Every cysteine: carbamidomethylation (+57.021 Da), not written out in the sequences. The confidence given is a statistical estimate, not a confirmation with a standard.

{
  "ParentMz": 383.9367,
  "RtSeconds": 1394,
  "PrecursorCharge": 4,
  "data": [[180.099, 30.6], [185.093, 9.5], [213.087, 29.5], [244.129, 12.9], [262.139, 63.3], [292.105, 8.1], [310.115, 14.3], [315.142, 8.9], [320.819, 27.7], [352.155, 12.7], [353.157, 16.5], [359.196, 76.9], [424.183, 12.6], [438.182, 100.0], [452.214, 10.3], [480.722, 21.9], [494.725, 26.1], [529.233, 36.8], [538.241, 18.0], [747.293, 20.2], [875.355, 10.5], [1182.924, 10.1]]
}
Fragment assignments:
262.139 y_2 +DK
359.196 y_3 +P
180.099 y_3++
310.115 b_3 +GDH
747.293 b_6 +YHH
875.355 b_7 +Q
438.182 b_7++
494.725 b_8++ +I
538.241 b_9++ +S
244.129 y_2-H2O
292.105 b_3-H2O
529.233 b_9-H2O++
185.093 int. PD-CO
213.087 int. PD
Top candidate: GDHYHHQISVPDK (confidence 99%)
Modified residues: none
Elemental formula: C67H97N21O21
Calculated mass: 1531.7168 Da
Precursor error: +0.6 ppm
Intensity explained: 79%
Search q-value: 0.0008
Source protein: Secretory-abundant heat soluble protein 1 (SAHS1, J7MFT5)
Residues: 78-90
Species: Ramazzottius varieornatus

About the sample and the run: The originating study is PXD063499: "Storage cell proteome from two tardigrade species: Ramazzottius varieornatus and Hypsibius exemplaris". The study's record names Ramazzottius varieornatus and Hypsibius exemplaris. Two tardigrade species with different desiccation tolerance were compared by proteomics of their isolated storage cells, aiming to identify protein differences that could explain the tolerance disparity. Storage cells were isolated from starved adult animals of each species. Sample details: material: storage cells; treatment: starved 48 h. The enzyme used for digestion was trypsin. Acquired on Orbitrap Exploris 480 with HCD.